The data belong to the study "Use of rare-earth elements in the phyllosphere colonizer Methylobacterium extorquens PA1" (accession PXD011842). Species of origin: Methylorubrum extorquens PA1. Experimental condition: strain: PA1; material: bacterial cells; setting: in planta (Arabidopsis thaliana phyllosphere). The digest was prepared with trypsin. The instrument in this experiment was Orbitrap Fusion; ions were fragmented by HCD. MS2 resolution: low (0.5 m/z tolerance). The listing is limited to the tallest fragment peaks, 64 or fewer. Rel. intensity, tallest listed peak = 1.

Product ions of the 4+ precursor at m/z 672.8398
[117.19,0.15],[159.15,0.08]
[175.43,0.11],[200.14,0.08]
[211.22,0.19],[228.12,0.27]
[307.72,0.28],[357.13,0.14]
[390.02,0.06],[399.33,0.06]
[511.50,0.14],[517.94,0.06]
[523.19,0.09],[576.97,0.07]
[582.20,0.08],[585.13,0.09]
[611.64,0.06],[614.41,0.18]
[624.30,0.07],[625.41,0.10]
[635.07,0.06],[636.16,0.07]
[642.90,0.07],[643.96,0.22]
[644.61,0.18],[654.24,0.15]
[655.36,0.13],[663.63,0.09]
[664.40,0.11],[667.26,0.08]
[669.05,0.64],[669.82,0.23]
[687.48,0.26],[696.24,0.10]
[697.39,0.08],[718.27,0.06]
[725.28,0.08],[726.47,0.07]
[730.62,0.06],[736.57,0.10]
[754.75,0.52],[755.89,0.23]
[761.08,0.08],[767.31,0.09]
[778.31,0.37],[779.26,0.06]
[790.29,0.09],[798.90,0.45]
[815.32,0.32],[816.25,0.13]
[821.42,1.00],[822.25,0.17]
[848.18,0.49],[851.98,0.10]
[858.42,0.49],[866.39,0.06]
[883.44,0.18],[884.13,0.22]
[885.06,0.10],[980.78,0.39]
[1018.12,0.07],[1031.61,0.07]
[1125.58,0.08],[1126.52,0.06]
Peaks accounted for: 821.42 is y24+++; 754.75 is y14++ or y22+++; 848.18 is y16++; 798.90 is y15++; 980.78 is y19++ or b20++; 778.31 is y23+++; 307.72 is y5++; 228.12 is b2; 614.41 is y5; 883.44 is y17++; 654.24 is y19+++; 357.13 is b3; 585.13 is y10++; 725.28 is b15++; 761.08 is b16++; 200.14 is a2; 635.07 is y18+++
Possible sequences:
- VQEASDVGHAVSGDPAQVVLDAPRDR, probability 0.99
PTMs: none | Elemental formula: C112H182N36O41 | Calculated mass: 2687.3263 Da | Cleavages seen: 10 of 25 | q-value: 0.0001 | Protein match: Uncharacterized protein (TK0001_4873, A0A2N9AVZ1) | Position in protein: 2-27 | Species: Methylorubrum extorquens | Order not fixed by the main ion series: V1-Q2, A4-V7, S12-P15, Q17-D21, A22-R26